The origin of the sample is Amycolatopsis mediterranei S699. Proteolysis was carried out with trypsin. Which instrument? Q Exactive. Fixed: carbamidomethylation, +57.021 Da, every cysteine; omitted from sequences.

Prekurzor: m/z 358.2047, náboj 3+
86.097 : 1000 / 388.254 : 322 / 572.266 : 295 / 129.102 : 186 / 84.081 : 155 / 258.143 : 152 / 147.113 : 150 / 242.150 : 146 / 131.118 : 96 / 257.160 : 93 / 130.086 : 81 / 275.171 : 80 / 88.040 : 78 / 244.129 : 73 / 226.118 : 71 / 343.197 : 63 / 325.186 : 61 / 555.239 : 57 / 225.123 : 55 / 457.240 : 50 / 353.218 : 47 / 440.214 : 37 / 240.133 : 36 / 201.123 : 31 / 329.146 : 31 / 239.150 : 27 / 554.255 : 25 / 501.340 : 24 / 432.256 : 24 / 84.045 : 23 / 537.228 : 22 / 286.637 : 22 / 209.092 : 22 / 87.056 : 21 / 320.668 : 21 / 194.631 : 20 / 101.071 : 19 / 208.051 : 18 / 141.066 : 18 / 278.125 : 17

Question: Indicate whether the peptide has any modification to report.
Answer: Modifications to report: none.

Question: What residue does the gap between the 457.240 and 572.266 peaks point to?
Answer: The distance between the peaks is 115.026, which fits the residue mass of aspartate (D), 115.027.

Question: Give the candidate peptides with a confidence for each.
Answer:
- DKVNDILQK, 99%

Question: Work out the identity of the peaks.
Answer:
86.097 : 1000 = imm L/I / 388.254 : 322 = y3+ / 572.266 : 295 = b5+ / 129.102 : 186 = y1-H2O+ / 84.081 : 155 = imm K-NH3 / 258.143 : 152 = y2-NH3+ / 147.113 : 150 = y1+ / 242.150 : 146 = internal LQ / 131.118 : 96 = ? / 257.160 : 93 = y2-H2O+ / 130.086 : 81 = y1-NH3+ / 275.171 : 80 = y2+ / 88.040 : 78 = a1+ / 244.129 : 73 = b2+ / 226.118 : 71 = b2-H2O+ / 343.197 : 63 = b3+ / 325.186 : 61 = b3-H2O+ / 555.239 : 57 = b5-NH3+ / 225.123 : 55 = ? / 457.240 : 50 = b4+ / 353.218 : 47 = ? / 440.214 : 37 = b4-NH3+ / 240.133 : 36 = ? / 201.123 : 31 = ? / 329.146 : 31 = internal VND / 239.150 : 27 = ? / 554.255 : 25 = b5-H2O+ / 501.340 : 24 = y4+ / 432.256 : 24 = ? / 84.045 : 23 = imm Q-NH3 / 537.228 : 22 = ? / 286.637 : 22 = b5++ / 209.092 : 22 = ? / 87.056 : 21 = imm N / 320.668 : 21 = ? / 194.631 : 20 = y3++ / 101.071 : 19 = imm Q / 208.051 : 18 = ? / 141.066 : 18 = ? / 278.125 : 17 = b5-NH3++

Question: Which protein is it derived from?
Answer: ABC transporter substrate-binding protein (RAM_12015, A0A9R0NUI9), residues 270 to 278.

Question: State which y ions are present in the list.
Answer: y1, y2, y3 and y4.

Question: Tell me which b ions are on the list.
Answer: b2, b3, b4 and b5.